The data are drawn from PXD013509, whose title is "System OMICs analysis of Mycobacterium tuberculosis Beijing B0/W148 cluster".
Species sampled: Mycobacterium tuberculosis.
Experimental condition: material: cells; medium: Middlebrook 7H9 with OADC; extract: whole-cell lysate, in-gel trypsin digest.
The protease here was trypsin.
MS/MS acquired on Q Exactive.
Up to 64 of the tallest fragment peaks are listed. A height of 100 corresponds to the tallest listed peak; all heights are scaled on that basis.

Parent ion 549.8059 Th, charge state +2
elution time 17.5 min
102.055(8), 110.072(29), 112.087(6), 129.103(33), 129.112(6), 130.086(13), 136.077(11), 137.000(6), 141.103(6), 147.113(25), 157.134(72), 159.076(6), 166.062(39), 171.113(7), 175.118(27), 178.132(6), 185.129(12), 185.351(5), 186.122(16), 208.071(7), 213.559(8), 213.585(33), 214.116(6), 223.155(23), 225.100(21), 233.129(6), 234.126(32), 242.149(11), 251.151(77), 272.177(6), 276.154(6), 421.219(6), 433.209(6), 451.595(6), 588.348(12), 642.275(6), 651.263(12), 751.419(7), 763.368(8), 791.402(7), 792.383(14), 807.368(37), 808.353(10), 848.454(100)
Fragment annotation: y1 +R at 175.118; y6 at 588.348; y7 +Y at 751.419; y8 +P at 848.454; b2 +LH at 251.151; a2 at 223.155; int(AAV) at 242.149; int(PYTA) at 433.209; Imm-H at 110.072; Imm-R-17 at 112.087; Imm-Y at 136.077
Leading candidate: LHPYTAAVAR (confidence 0.90)
Modifications: none
Chemical formula: C50H79N15O13
Calculated monoisotopic mass: 1097.5982 Da
Precursor error: -0.8 ppm
Cleavages seen: 4 of 9
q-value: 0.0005
Order not shown by the fragments: L1-H2, T5-A9